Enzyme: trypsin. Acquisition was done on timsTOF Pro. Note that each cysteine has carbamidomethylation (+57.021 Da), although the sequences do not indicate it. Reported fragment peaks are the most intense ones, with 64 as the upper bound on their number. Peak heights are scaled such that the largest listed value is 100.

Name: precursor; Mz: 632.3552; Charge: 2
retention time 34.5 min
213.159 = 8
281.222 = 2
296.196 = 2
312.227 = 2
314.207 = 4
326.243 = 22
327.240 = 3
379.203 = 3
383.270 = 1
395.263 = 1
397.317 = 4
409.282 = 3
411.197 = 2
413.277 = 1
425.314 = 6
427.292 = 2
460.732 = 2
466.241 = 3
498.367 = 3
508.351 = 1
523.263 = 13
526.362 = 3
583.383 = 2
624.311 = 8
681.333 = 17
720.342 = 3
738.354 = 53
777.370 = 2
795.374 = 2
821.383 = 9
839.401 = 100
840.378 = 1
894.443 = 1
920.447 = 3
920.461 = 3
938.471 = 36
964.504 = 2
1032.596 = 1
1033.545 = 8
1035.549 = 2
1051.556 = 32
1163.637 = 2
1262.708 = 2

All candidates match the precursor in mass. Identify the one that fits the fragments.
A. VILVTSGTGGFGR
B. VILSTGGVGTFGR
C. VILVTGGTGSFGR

C, that is, VILVTGGTGSFGR.

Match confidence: high
Ion assignments: 213.159 (b(2)+), 296.196 (internal LVT-H2O), 314.207 (internal LVT), 326.243 (b(3)+), 397.317 (a(4)+), 411.197 (y(9)-H2O++), 425.314 (b(4)+), 427.292 (internal ILVT), 460.732 (y(10)-H2O++), 466.241 (y(4)+), 498.367 (a(5)+), 508.351 (b(5)-H2O+), 523.263 (y(5)+), 526.362 (b(5)+), 583.383 (b(6)+), 624.311 (y(6)+), 681.333 (y(7)+), 720.342 (y(8)-H2O+), 738.354 (y(8)+), 821.383 (y(9)-H2O+), 839.401 (y(9)+), 920.461 (y(10)-H2O+), 938.471 (y(10)+), 1033.545 (y(11)-H2O+), 1051.556 (y(11)+)